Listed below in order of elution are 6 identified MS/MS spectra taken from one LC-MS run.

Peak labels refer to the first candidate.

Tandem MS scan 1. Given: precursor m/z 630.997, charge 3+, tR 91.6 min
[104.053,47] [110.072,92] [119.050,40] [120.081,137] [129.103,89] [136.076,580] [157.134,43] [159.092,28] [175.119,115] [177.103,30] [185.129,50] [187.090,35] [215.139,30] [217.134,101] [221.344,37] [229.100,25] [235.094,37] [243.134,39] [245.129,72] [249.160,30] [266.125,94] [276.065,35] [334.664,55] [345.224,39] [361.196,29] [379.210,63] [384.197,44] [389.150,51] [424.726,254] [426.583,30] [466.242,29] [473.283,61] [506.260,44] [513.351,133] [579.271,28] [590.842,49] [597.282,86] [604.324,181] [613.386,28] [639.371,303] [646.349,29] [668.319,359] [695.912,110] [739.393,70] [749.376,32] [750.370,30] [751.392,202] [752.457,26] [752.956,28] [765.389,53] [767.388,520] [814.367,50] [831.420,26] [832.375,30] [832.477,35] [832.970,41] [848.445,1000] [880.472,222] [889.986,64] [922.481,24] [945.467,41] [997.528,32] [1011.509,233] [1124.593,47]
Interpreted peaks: 175.119 (y1), 345.224 (y3), 473.283 (y4), 604.324 (y5), 751.392 (y6), 848.445 (y7), 424.726 (y7++), 1011.509 (y8), 506.260 (y8++), 1124.593 (y9), 266.125 (b2), 379.210 (b3), 466.242 (b4), 597.282 (b5), 668.319 (b6), 334.664 (b6++), 767.388 (b7), 384.197 (b7++), 880.472 (b8), 831.420 (y7-NH3), 361.196 (b3-H2O), 579.271 (b5-H2O), 749.376 (b7-H2O), 739.393 (a7), 217.134 (int PF-CO), 245.129 (int PF), 104.053 (Imm-M), 110.072 (Imm-H), 120.081 (Imm-F), 136.076 (Imm-Y)
Match: HQISMAVIYPFMQGLR
Chance of being right: 0.99
Formula: C86H135N23O21S2
Bond coverage: 13 of 15

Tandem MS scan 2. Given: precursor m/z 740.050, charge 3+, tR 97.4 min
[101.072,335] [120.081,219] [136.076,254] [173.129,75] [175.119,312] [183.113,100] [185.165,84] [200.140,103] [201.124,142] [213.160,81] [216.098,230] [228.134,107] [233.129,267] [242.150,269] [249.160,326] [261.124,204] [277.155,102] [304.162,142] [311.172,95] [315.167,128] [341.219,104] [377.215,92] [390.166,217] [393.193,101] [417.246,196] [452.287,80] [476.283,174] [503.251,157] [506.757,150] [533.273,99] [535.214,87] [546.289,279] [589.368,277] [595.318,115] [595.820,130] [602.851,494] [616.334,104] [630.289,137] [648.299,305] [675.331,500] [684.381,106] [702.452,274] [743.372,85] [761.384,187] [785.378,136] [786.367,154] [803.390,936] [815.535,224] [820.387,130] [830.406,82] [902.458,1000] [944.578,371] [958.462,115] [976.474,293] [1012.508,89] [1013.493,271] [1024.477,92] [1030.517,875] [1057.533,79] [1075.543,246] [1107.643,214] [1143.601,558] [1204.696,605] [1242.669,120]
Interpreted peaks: 175.119 (y1), 304.162 (y2), 417.246 (y3), 546.289 (y4), 675.331 (y5), 803.390 (y6), 902.458 (y7), 1030.517 (y8), 1143.601 (y9), 1242.669 (y10), 201.124 (b2), 533.273 (b5), 648.299 (b6), 761.384 (b7), 976.474 (b9), 1075.543 (b10), 785.378 (y6-H2O), 786.367 (y6-NH3), 393.193 (y6-H2O++), 1012.508 (y8-H2O), 1013.493 (y8-NH3), 506.757 (y8-H2O++), 183.113 (b2-H2O), 311.172 (b3-H2O), 630.289 (b6-H2O), 743.372 (b7-H2O), 830.406 (b8-H2O), 958.462 (b9-H2O), 1057.533 (b10-H2O), 173.129 (a2), 185.165 (int VL-CO), 200.140 (int QV-CO), 213.160 (int VL), 216.098 (int SQ), 228.134 (int QV), 242.150 (int LQ), 315.167 (int SQV), 341.219 (int QVL), 101.072 (Imm-Q), 120.081 (Imm-F)
Match: ISQGFDISQVLQVQEELER
Chance of being right: 0.99
Formula: C96H156N26O34
Bond coverage: 14 of 18

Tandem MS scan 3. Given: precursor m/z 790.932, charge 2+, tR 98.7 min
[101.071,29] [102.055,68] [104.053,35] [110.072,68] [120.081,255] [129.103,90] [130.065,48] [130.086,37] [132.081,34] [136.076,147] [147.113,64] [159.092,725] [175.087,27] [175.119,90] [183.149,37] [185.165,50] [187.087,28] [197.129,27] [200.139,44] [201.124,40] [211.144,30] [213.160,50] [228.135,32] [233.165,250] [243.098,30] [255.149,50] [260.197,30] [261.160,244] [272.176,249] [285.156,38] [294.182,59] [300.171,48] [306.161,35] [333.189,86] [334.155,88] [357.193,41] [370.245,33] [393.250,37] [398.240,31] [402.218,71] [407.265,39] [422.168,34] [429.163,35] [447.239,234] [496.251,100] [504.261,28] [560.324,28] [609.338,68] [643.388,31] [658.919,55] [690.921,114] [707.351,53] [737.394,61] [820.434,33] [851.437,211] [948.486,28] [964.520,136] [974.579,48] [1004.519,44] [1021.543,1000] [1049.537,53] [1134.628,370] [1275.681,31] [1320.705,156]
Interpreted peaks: 175.119 (y1), 333.189 (y3), 496.251 (y4), 609.338 (y5), 737.394 (y6), 851.437 (y7), 964.520 (y8), 1021.543 (y9), 1134.628 (y10), 1320.705 (y11), 261.160 (b2), 447.239 (b3), 560.324 (b4), 1004.519 (y9-NH3), 233.165 (a2), 200.139 (int LN-CO), 228.135 (int LN), 272.176 (int WI-CO), 285.156 (int GLN), 300.171 (int WI), 306.161 (int FW-CO), 334.155 (int FW), 357.193 (int WIG), 398.240 (int IGLN), 504.261 (int FWIG), 101.071 (Imm-Q), 120.081 (Imm-F), 136.076 (Imm-Y), 159.092 (Imm-W)
Match: IFWIGLNQLYSAR
Chance of being right: 0.99
Formula: C76H113N19O18
Bond coverage: 10 of 12

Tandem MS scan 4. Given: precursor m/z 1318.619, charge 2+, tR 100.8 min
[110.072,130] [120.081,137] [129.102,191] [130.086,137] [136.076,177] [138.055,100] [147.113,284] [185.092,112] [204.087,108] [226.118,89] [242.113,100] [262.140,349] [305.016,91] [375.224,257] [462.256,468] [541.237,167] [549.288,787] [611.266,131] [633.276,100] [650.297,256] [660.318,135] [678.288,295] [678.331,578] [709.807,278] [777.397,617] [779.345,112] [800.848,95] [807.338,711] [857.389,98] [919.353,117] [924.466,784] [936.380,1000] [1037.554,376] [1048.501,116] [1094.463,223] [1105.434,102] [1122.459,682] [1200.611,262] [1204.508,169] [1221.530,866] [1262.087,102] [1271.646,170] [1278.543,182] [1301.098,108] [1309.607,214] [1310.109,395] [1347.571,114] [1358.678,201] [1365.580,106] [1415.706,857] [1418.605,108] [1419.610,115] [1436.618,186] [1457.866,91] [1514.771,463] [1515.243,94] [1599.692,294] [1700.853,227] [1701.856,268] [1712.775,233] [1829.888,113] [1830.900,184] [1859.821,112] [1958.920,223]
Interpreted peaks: 147.113 (y1), 262.140 (y2), 375.224 (y3), 462.256 (y4), 549.288 (y5), 678.331 (y6), 777.397 (y7), 924.466 (y8), 1037.554 (y9), 1200.611 (y10), 1271.646 (y11), 1358.678 (y12), 1415.706 (y13), 1514.771 (y14), 1700.853 (y15), 1829.888 (y16), 1048.501 (y18++), 1262.087 (y23++), 185.092 (b2), 242.113 (b3), 541.237 (b6), 807.338 (b8), 936.380 (b9), 1122.459 (b10), 1221.530 (b11), 1278.543 (b12), 1365.580 (b13), 1436.618 (b14), 1599.692 (b15), 1712.775 (b16), 1859.821 (b17), 129.102 (y1-H2O), 130.086 (y1-NH3), 660.318 (y6-H2O), 919.353 (b9-NH3), 1105.434 (b10-NH3), 1204.508 (b11-NH3), 1347.571 (b13-H2O), 1418.605 (b14-H2O), 709.807 (b14-H2O++), 779.345 (a8), 1094.463 (a10), 1309.607 (parent-H2O++), 1310.109 (parent-NH3++), 110.072 (Imm-H), 120.081 (Imm-F), 136.076 (Imm-Y), 1419.610 (b14-H2O isotope), 1701.856 (y15 isotope), 1830.900 (y16 isotope)
Match: (+42.01)-AAGQNGHEEWVGSAYLFVESSLDK
Chance of being right: 0.99
Formula: C117H170N30O40
Bond coverage: 20 of 23

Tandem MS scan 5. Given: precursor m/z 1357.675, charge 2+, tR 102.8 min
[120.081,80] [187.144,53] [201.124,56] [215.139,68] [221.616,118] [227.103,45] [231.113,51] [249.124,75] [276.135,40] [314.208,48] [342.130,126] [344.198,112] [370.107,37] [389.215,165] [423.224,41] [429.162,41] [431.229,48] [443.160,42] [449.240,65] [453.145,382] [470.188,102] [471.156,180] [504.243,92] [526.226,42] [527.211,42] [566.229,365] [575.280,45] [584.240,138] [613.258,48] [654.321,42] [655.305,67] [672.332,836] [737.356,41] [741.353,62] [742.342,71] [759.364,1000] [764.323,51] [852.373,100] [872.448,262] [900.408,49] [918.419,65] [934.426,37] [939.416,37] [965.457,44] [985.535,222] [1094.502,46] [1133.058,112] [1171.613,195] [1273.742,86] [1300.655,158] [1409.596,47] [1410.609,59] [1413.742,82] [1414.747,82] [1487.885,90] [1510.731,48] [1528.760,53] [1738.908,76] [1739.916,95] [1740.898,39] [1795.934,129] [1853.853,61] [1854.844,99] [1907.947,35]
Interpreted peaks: 389.215 (y3), 504.243 (y4), 575.280 (y5), 672.332 (y6), 759.364 (y7), 872.448 (y8), 985.535 (y9), 1171.613 (y10), 1300.655 (y11), 1413.742 (y12), 1528.760 (y13), 1738.908 (y15), 1795.934 (y16), 1133.058 (y20++), 249.124 (b2), 449.240 (b4), 918.419 (b8), 654.321 (y6-H2O), 655.305 (y6-NH3), 741.353 (y7-H2O), 742.342 (y7-NH3), 231.113 (b2-H2O), 344.198 (b3-H2O), 431.229 (b4-H2O), 900.408 (b8-H2O), 187.144 (int TL-CO), 201.124 (int LS), 215.139 (int TL), 227.103 (int PE), 314.208 (int LIS), 342.130 (int PED), 429.162 (int SPED), 470.188 (int PEDQ), 526.226 (int PADNQ), 527.211 (int PEDQG), 120.081 (Imm-F), 1414.747 (y12 isotope), 1739.916 (y15 isotope)
Match: FTLSPEDQGPLDIEWLISPADNQK via the M+1 peak
Chance of being right: 0.90
Formula: C122H185N29O41
Bond coverage: 15 of 23

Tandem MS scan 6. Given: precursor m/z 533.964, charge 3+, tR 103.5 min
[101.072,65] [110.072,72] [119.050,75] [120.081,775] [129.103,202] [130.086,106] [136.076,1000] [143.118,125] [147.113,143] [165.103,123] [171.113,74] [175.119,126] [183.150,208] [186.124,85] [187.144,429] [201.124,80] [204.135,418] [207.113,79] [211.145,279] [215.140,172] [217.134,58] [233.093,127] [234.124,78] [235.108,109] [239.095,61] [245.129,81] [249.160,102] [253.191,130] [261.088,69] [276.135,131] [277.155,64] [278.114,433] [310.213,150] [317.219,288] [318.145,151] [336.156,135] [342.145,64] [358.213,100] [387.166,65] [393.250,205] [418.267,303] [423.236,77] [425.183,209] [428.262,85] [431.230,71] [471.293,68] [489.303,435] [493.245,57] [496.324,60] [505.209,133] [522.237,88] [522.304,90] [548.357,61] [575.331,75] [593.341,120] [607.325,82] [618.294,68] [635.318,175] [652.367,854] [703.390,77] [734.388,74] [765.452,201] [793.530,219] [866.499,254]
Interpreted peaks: 147.113 (y1), 204.135 (y2), 317.219 (y3), 418.267 (y4), 489.303 (y5), 652.367 (y6), 765.452 (y7), 866.499 (y8), 278.114 (b2), 425.183 (b3), 522.237 (b4), 635.318 (b5), 734.388 (b6), 129.103 (y1-H2O), 130.086 (y1-NH3), 186.124 (y2-H2O), 201.124 (y4-NH3++), 471.293 (y5-H2O), 261.088 (b2-NH3), 505.209 (b4-NH3), 618.294 (b5-NH3), 607.325 (a5), 143.118 (int LG-CO), 171.113 (int LG), 183.150 (int PL-CO), 187.144 (int TL-CO), 207.113 (int YA-CO), 211.145 (int PL), 215.140 (int TL), 217.134 (int FP-CO), 235.108 (int YA), 245.129 (int FP), 249.160 (int LY-CO), 277.155 (int LY), 310.213 (int PLV), 318.145 (int YAT-H2O), 336.156 (int YAT), 358.213 (int FPL), 120.081 (Imm-F), 136.076 (Imm-Y)
Match: YNFPLVTLYATLGK
Chance of being right: 0.99
Formula: C78H118N16O20
Bond coverage: 12 of 13

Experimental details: Species of origin: Homo sapiens. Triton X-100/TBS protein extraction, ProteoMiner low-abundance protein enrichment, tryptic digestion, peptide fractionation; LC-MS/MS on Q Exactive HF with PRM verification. Protein digestion was performed with trypsin. MS/MS fragmentation: HCD.